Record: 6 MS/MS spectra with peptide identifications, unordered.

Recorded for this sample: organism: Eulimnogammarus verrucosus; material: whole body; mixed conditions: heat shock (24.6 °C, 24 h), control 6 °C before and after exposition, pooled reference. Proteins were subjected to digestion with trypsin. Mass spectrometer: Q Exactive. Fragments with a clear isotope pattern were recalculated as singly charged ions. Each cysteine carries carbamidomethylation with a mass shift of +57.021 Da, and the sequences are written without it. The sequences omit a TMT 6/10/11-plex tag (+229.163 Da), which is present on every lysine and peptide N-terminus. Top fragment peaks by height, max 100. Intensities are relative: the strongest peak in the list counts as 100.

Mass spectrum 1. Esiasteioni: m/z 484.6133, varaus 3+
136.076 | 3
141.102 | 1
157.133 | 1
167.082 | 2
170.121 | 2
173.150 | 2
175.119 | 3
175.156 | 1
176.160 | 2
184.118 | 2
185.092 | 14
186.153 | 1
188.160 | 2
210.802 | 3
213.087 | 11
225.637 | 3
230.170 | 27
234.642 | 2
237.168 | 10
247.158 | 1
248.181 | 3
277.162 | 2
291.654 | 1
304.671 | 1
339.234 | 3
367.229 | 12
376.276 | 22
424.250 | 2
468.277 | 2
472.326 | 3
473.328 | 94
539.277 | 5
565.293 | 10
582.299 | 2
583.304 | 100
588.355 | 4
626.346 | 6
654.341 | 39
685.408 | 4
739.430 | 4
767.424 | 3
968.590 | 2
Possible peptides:
#1 HTDAIPDPK (0.99)
Identified fragments: 583.304 b3; 473.328 y2; 654.341 b4; 230.170 cleaved tag; 376.276 y1; 185.092 internal PD-28; 367.229 b1; 213.087 internal PD; 237.168 y2^2; 565.293 b3-18; 626.346 a4; 739.430 a5; 685.408 y4; 588.355 y3; 339.234 a1; 225.637 b2-18^2; 767.424 b5; 468.277 b2; 184.118 b1^2; 234.642 b2^2

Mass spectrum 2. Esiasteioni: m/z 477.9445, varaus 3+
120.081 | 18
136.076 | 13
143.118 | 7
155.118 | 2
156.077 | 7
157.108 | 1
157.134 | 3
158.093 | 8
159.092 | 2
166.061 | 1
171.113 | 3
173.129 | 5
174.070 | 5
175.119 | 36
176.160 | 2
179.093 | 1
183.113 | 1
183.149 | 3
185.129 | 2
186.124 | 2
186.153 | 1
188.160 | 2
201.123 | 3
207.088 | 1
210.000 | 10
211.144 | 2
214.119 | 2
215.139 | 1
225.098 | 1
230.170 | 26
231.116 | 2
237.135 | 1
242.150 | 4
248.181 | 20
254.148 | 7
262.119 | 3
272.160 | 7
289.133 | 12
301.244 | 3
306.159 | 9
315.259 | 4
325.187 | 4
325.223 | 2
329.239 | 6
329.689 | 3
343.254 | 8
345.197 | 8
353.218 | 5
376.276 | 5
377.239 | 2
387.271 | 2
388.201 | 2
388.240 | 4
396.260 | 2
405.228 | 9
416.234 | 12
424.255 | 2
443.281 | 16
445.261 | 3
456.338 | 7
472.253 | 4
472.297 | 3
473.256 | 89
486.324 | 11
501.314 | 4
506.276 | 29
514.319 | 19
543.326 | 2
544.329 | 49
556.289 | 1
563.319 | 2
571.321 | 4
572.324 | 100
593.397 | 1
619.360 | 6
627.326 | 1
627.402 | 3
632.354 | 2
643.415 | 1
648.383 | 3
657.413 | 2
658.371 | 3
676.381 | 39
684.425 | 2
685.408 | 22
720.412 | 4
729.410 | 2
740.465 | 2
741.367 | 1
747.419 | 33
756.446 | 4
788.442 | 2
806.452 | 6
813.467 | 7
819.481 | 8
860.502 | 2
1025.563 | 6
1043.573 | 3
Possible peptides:
#1 DAGVIAGLTVMR (0.99)
Identified fragments: 572.324 b4; 473.256 b3; 544.329 a4; 676.381 y6; 175.119 y1; 747.419 y7; 506.276 y4; 230.170 cleaved tag; 685.408 b5; 289.133 y2-17; 416.234 b2; 405.228 y3; 306.159 y2; 345.197 b1; 158.093 y1-17; 272.160 internal GLT; 254.148 internal GLT-18; 813.467 b7; 143.118 internal GL-28; 619.360 y5; 173.129 internal TV-28; 756.446 b6; 242.150 internal IAG; 388.240 a2; 201.123 internal TV; 171.113 internal GL; 157.134 internal IA-28; 445.261 a3; 658.371 y6-18; 329.689 y6-18^2; 388.201 y3-17; 657.413 a5; 185.129 internal IA; 860.502 y8; 231.116 internal VM; 729.410 y7-18; 215.139 internal LT; 183.113 internal TV-18; 157.108 y1-18

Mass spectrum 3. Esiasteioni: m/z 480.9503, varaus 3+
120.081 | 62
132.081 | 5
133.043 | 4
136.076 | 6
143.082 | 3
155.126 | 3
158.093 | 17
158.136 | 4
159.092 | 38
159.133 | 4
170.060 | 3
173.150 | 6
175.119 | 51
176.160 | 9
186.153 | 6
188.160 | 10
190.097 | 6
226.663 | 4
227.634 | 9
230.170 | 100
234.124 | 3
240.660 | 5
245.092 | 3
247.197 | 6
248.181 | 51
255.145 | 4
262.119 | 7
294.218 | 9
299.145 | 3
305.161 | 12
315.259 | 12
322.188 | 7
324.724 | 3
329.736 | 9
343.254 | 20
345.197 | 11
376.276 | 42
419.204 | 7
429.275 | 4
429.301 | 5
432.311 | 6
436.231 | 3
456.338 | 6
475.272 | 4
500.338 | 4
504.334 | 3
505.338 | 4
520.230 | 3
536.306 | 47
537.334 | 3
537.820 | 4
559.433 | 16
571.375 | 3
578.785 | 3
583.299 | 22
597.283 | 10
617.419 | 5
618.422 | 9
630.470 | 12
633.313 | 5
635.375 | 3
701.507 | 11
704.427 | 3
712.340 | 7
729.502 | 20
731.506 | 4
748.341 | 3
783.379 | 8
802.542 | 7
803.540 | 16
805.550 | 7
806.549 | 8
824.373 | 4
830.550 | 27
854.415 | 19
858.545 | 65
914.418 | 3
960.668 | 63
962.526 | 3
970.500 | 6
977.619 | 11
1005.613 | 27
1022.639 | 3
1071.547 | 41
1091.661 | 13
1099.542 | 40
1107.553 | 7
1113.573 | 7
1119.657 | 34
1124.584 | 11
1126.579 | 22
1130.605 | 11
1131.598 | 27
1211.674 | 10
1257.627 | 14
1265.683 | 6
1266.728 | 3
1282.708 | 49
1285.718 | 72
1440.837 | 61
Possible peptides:
#1 KAAEFNFR (0.99)
Identified fragments: 230.170 cleaved tag; 858.545 b4; 120.081 immonium F; 1440.837 precursor; 175.119 y1; 1119.657 b6; 1005.613 b5; 830.550 a4; 583.299 y4; 729.502 b3; 854.415 y7; 158.093 y1-17; 559.433 a1; 1091.661 a6; 630.470 a2; 305.161 y2-17; 977.619 a5; 701.507 a3; 329.736 b2^2; 294.218 b1^2; 783.379 y6; 322.188 y2; 419.204 y3-17; 712.340 y5; 475.272 precursor-17^3; 1266.728 b7; 436.231 y3

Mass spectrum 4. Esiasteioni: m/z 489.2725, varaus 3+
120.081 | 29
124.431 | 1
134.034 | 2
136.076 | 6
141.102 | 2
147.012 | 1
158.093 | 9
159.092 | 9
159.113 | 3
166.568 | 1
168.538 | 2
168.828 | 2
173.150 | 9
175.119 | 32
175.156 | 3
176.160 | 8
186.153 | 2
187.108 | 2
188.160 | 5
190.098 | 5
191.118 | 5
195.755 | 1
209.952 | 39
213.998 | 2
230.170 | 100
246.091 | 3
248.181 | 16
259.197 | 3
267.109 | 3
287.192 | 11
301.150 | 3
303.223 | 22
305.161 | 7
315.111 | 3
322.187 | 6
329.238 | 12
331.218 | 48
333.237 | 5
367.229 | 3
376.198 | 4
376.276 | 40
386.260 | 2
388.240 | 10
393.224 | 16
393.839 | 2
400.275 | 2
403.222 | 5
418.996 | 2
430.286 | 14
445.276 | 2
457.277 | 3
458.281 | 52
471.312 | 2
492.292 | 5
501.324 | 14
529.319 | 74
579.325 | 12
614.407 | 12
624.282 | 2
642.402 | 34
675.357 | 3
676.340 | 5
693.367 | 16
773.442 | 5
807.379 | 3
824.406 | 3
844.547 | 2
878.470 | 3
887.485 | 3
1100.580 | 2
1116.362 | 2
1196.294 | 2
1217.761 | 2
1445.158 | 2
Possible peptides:
#1 VEAIMNSVAFR (0.99)
Identified fragments: 230.170 cleaved tag; 529.319 b3; 458.281 b2; 642.402 b4; 175.119 y1; 120.081 immonium F; 393.224 y3; 693.367 y6; 501.324 a3; 430.286 a2; 579.325 y5; 329.238 b1; 614.407 a4; 158.093 y1-17; 305.161 y2-17; 322.187 y2; 773.442 b5; 492.292 y4; 676.340 y6-17; 376.198 y3-17; 159.113 internal SV-28; 824.406 y7; 301.150 internal NSV; 807.379 y7-17; 246.091 internal MN; 887.485 b6; 675.357 y6-18; 187.108 internal SV

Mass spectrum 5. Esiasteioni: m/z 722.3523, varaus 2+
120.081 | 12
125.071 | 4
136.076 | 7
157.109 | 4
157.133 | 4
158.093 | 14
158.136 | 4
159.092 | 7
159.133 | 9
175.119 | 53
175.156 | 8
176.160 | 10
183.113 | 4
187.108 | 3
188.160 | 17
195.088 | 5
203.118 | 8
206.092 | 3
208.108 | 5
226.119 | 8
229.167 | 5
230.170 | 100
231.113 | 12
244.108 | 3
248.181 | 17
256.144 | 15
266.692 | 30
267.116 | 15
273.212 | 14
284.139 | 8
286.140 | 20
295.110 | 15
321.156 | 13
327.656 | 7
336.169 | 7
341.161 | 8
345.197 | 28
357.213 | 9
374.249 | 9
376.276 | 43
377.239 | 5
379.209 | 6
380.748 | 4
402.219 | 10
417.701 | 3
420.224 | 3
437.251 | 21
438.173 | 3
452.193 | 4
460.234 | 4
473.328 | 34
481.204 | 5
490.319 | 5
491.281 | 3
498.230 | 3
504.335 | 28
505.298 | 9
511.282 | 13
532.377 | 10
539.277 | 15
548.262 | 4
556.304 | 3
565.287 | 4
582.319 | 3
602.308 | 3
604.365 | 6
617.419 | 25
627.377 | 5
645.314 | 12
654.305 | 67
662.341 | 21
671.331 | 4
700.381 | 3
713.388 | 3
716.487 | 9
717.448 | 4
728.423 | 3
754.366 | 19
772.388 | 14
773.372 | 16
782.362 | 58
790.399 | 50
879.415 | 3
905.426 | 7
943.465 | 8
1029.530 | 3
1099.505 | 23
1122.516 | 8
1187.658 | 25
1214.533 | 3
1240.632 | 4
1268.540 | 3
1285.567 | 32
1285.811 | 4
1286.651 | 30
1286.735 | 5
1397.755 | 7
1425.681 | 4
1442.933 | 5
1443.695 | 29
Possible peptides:
#1 DGHDQPWGFR (0.99)
Identified fragments: 230.170 cleaved tag; 654.305 b4; 782.362 b5; 175.119 y1; 790.399 y6; 1443.695 precursor; 345.197 b1; 1099.505 y9; 662.341 y5; 754.366 a5; 773.372 y6-17; 539.277 b3; 158.093 y1-17; 511.282 a3; 645.314 y5-17; 120.081 immonium F; 402.219 b2; 341.161 internal PWG; 1122.516 b8; 905.426 y7; 159.092 immonium W; 379.209 y3; 565.287 y4; 548.262 y4-17; 157.109 y1-18; 438.173 internal GHDQ; 879.415 b6

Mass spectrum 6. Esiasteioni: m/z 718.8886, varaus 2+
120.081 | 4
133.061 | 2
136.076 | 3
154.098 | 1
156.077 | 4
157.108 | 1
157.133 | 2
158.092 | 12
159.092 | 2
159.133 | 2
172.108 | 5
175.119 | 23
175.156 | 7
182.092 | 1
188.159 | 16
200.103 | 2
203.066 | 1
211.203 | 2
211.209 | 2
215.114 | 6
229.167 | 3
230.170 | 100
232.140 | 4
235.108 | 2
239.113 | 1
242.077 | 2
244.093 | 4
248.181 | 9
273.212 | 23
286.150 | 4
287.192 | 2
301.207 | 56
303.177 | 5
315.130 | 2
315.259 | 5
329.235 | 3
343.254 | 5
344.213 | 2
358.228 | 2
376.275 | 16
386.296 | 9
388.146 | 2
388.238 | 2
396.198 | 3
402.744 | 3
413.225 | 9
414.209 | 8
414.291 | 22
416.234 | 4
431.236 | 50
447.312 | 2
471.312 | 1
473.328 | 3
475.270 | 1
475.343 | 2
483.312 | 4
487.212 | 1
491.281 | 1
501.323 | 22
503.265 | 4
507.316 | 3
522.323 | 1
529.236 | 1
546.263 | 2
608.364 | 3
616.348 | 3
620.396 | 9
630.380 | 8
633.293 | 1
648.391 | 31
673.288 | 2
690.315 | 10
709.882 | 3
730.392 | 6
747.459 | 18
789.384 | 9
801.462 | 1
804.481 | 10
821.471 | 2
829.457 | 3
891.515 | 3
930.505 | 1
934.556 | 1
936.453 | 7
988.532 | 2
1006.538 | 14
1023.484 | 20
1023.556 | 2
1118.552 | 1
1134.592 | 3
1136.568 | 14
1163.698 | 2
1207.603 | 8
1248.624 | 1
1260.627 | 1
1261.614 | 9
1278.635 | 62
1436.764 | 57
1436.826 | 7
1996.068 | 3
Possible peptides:
#1 AISFVGSDQAGR (0.99)
Identified fragments: 230.170 cleaved tag; 1436.764 precursor; 301.207 b1; 431.236 y4; 648.391 b4; 273.212 a1; 175.119 y1; 414.291 b2; 501.323 b3; 1023.484 y10; 747.459 b5; 1006.538 b8; 1136.568 y11; 158.092 y1-17; 690.315 y7; 804.481 b6; 789.384 y8; 620.396 a4; 386.296 a2; 413.225 y4-18; 630.380 b4-18; 414.209 y4-17; 936.453 y9; 215.114 y2-17; 303.177 y3; 172.108 internal QA-28; 120.081 immonium F; 286.150 y3-17; 483.312 b3-18; 244.093 internal DQ; 232.140 y2; 709.882 precursor-18^2; 473.328 a3; 891.515 b7; 1134.592 b9; 200.103 internal QA; 388.146 internal GSDQ; 546.263 y5; 235.108 internal SF; 673.288 y7-17; 315.130 internal DQA; 988.532 b8-18; 529.236 y5-17; 157.108 y1-18; 203.066 internal SD; 633.293 y6; 1118.552 y11-18